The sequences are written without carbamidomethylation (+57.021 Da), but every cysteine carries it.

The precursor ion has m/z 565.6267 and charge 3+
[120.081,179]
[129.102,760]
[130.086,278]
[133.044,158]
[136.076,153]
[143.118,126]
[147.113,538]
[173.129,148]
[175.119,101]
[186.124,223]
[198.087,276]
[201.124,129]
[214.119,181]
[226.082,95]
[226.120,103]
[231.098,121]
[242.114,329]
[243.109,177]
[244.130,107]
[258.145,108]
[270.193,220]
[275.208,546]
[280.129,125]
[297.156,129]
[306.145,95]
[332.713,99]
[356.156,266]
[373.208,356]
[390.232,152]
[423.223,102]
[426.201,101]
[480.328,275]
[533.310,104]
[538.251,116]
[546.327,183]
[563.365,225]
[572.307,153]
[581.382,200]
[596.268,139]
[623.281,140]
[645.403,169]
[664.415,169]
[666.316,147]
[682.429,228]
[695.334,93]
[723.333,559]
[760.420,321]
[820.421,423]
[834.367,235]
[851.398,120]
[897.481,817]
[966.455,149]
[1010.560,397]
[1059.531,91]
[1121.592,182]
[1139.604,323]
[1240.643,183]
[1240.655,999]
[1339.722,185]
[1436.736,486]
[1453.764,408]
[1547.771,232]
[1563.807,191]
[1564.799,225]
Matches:
1. [Acetyl]-AQNVTEIHDVGVDKK (confidence 99%)
Mods: acetylation on the N-terminus; Calculated monoisotopic mass: 1693.8635 Da; Error: -3.1 ppm; Matched intensity: 57%; From protein: Uncharacterized protein (SMACR_05693, A0A8S8ZV98); Species: Sordaria macrospora; Measured neutral mass: 1693.858 Da; Residues whose order the peaks leave open: A1-Q2, D9-V10, G11-V12
Fragment matches: y1 147.113 | y2 275.208 | y3 390.232 | y5 546.327 | y7 760.420 | y8 897.481 | y9 1010.560 | y10 1139.604 | y11 1240.655 | y12 1339.722 | y13 1453.764 | b2 242.114 | b3 356.156 | y1-H2O 129.102 | y1-NH3 130.086 | y3-NH3 373.208 | y10-H2O 1121.592 | y13-NH3 1436.736 | y14-H2O 1563.807 | y14-NH3 1564.799 | a2 214.119 | internal VT-CO 173.129 | internal VT 201.124 | internal TE 231.098 | internal QN 243.109 | internal DK 244.130

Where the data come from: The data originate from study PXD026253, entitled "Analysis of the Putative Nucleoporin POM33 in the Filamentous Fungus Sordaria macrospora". This sample is of Sordaria macrospora origin. Recorded for this sample: material: mycelium; medium: biomalt maize medium (BMM), liquid; time: 3 days growth; extract: anti-TagRFP-T pulldown, in-gel tryptic digest. The proteins had been digested by trypsin. Data acquired on Q Exactive HF. Charge deconvolution was applied to those fragments whose charge was readable.